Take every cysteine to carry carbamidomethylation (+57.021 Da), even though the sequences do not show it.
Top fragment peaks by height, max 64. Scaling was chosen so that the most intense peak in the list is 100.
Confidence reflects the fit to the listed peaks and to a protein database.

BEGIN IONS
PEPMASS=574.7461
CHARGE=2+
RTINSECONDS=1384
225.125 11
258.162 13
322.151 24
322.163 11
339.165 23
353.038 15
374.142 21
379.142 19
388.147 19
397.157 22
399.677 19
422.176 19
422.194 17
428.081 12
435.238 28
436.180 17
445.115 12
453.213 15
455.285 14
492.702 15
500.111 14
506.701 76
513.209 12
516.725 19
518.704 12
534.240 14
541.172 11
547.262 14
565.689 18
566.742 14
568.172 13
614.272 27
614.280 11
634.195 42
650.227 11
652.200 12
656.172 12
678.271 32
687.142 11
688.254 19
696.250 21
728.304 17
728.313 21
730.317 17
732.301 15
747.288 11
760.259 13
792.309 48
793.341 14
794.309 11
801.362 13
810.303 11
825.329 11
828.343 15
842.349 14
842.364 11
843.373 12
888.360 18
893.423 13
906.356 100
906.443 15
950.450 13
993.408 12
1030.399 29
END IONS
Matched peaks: {"322.151": "y2", "435.238": "y3", "678.271": "y4", "792.309": "y5", "906.356": "y6", "614.272": "y4-64", "728.313": "y5-64", "388.147": "y5-17^2", "225.125": "b2-18", "339.165": "b3-18", "453.213": "b4-18", "696.250": "b5-18", "810.303": "b6-17"}
Likeliest peptide: ELNNY(+79.97)IM(+15.99)R (near certain)
Elemental formula: C45H74N13O18PS; Precursor error: +3.8 ppm; Cleavages seen: 5 of 7; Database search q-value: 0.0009; Source protein: Nucleolar protein 58 (NOP58, Q9Y2X3); Residues: 175-182; Stretches of unproven order: E1-L2, M7-R8

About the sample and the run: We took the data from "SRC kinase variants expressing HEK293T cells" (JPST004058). The sample is from Homo sapiens. Recorded for this sample: strain: HEK293T; material: cell lysate; extract: TiO2 phosphopeptide enrichment. Protease for the digest: trypsin.